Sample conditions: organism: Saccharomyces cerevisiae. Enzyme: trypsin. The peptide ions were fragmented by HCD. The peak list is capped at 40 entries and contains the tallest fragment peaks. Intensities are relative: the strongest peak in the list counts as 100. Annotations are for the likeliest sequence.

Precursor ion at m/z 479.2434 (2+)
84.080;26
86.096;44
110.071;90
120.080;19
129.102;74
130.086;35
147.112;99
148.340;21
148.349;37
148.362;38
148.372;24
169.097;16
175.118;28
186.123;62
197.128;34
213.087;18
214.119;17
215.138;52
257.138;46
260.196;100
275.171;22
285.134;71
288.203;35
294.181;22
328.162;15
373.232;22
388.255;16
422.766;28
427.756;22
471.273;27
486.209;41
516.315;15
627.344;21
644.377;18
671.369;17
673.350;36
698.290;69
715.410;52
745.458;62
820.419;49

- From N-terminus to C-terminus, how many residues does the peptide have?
  The peptide has 8 residues.

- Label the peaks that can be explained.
  m/z 84.08: immonium K-NH3
m/z 86.10: immonium L/I
m/z 110.07: immonium H
m/z 120.08: immonium F
m/z 129.10: y1-H2O
m/z 130.09: y1-NH3
m/z 147.11: y1
m/z 213.09: int PD
m/z 257.14: a2
m/z 260.20: y2
m/z 285.13: b2
m/z 486.21: b4
m/z 673.35: y6
m/z 698.29: b6
m/z 820.42: y7

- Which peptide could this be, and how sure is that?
  1. HFSNPDLK (99%)

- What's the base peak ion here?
  The ion observed at m/z 260.196 is y2. It represents the last 2 residues (LK), charge 1+.

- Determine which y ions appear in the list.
  y1, y2, y6 and y7.

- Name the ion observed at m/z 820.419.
  For m/z 820.419, the assignment is y7: the last 7 residues (FSNPDLK), charge 1+.